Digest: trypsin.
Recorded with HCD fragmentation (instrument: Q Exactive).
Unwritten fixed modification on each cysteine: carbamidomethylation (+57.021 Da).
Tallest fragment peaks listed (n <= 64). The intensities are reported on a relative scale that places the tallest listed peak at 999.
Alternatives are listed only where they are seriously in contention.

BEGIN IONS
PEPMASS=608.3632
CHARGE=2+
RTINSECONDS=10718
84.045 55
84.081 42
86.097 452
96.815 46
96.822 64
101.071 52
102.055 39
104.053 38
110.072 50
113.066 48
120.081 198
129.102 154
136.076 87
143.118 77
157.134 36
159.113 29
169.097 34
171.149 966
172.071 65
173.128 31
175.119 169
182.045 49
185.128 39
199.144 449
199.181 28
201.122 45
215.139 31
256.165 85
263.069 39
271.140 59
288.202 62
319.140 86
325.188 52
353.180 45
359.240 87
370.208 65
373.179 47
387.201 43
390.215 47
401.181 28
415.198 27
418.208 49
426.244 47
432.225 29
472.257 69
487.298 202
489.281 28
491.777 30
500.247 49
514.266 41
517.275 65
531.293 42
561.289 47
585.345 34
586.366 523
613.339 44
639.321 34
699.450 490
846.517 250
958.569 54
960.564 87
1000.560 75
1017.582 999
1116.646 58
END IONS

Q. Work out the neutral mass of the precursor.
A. 1214.712 Da, which is the difference m/z − 1.00728 multiplied by 2.

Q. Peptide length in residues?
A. The peptide has 11 residues.

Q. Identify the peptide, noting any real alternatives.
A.
* VVGNFIVQALR | 99%

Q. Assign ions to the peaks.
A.
ion	m/z
immonium Q-17	84.045
immonium L/I	86.097
immonium Q	101.071
immonium F	120.081
AL-28 internal	157.134
a2	171.149
GN internal	172.071
y1	175.119
AL internal	185.128
b2	199.144
b3	256.165
VGN internal	271.140
y2	288.202
GNF internal	319.140
b4-17	353.180
y3	359.240
b4	370.208
VGNF internal	418.208
GNFI internal	432.225
y4	487.298
a5	489.281
b5-17	500.247
b5	517.275
y5	586.366
b6-17	613.339
y6	699.450
y7	846.517
y8	960.564
y9-17	1000.560
y9	1017.582
y10	1116.646

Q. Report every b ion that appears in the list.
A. b2, b3, b4 and b5.

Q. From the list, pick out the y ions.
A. y1, y2, y3, y4, y5, y6, y7, y8, y9 and y10.

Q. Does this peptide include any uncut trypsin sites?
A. Missed cleavages: none.